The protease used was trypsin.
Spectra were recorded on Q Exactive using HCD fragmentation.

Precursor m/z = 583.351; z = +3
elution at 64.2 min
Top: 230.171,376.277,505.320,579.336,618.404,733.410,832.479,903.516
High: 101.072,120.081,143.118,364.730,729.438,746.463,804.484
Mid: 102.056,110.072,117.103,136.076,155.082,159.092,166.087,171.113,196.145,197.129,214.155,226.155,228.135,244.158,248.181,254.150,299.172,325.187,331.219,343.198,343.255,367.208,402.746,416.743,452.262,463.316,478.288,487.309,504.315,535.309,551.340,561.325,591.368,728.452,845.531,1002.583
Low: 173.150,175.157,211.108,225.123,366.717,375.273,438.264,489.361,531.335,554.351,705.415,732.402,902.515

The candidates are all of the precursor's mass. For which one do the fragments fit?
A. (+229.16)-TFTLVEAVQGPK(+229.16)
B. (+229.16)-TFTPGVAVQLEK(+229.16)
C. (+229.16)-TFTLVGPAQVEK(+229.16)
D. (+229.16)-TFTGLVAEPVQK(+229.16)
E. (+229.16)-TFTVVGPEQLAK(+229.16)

Option B, (+229.16)-TFTPGVAVQLEK(+229.16).

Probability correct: 0.99
Interpreted peaks:
b5: 733.410
y2: 505.320
y1: 376.277
y3: 618.404
b7: 903.516
b3: 579.336
tag ion: 230.171
b6: 832.479
y4: 746.463
y4-NH3: 729.438
Q immonium: 101.072
F immonium: 120.081
internal-VA-CO: 143.118
y4-H2O++: 364.730
a6: 804.484
b2: 478.288
internal-VQ: 228.135
b3-H2O: 561.325
internal-VA: 171.113
y2-H2O: 487.309
internal-PG: 155.082
b1: 331.219
b8: 1002.583
y5: 845.531
E immonium: 102.056
y4-H2O: 728.452
internal-PGV: 254.150
a3: 551.340
internal-PGVA: 325.187
y2-H2O++: 244.158
internal-AVQ: 299.172
a5: 705.415